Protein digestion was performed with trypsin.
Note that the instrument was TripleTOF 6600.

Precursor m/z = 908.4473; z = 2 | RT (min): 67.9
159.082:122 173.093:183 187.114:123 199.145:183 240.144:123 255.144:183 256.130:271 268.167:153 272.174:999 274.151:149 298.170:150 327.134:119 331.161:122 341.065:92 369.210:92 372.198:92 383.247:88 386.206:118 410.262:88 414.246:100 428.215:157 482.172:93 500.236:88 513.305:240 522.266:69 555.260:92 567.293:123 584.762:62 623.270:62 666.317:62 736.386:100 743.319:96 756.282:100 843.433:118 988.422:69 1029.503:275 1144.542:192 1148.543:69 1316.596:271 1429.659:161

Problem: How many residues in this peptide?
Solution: Peptide length = 17 residues.

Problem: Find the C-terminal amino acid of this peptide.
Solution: Residue: arginine (R).

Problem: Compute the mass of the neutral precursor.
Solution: A neutral mass of 1814.880 Da follows from (m/z − 1.00728) × 2.

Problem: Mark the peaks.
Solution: 272.174 (y2 +PR), 414.246 (y4 +AA), 513.305 (y5 +V), 843.433 (y8 +TND), 1029.503 (y9 +W), 1144.542 (y10 +D), 1316.596 (y12 +GD), 1429.659 (y13 +I), 173.093 (b2 +TA), 255.144 (y2-NH3), 256.130 (b3-H2O), 369.210 (b4-H2O)

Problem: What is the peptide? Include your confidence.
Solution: TATIIGDDWTNDVAAPR
How sure: 0.99
Alternatives: nothing close

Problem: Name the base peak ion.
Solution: The ion y2 gives the peak at m/z 272.174; it corresponds to the last 2 residues (PR), charge 1+.

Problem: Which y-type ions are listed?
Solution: y2, y4, y5, y8, y9, y10, y12 and y13.